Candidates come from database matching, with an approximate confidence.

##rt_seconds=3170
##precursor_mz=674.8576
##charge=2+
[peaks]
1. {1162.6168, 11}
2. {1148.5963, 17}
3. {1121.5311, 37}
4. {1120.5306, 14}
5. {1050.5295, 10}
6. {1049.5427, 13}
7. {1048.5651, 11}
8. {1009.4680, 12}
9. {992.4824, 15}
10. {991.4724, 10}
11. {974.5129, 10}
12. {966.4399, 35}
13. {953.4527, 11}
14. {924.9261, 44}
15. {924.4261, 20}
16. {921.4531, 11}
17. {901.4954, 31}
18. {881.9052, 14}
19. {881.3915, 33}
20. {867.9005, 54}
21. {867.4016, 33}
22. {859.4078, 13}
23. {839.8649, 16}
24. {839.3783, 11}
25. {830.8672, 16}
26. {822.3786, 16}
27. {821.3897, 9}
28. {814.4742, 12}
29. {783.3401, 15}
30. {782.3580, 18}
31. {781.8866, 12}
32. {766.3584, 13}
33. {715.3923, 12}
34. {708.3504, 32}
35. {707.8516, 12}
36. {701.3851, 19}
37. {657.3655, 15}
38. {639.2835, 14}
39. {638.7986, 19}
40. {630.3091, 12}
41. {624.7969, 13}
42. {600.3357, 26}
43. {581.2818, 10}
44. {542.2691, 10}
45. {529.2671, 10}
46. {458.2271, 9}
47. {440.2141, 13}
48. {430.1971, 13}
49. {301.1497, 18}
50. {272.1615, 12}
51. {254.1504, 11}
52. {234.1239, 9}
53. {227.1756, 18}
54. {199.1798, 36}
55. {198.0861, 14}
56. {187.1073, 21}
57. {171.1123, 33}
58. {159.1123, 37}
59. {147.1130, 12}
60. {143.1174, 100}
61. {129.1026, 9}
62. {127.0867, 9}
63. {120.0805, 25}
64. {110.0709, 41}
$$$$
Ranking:
* SVNFSLTPNEIK, confident
PTMs: none; Chemical formula: C60H97N15O20; Explained intensity: 19%; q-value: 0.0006; Protein: Microtubule-associated protein 1B (MAP1B, P46821); Location: 1276-1287; Observed mass: 1347.701 Da
Assigned peaks: 120.0805 = immonium F | 129.1026 = y1-H2O | 147.1130 = y1 | 159.1123 = a2 | 187.1073 = b2 | 301.1497 = b3 | 600.3357 = y5 | 701.3851 = y6 | 814.4742 = y7 | 901.4954 = y8 | 1048.5651 = y9 | 1162.6168 = y10

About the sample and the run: Derived from Homo sapiens. Sample conditions: material: colon biopsy tissue; clinical group: severe ulcerative colitis; treatment: none (no infliximab history). Digestion was done with trypsin. Acquisition details: instrument Orbitrap Exploris 480, fragmentation HCD.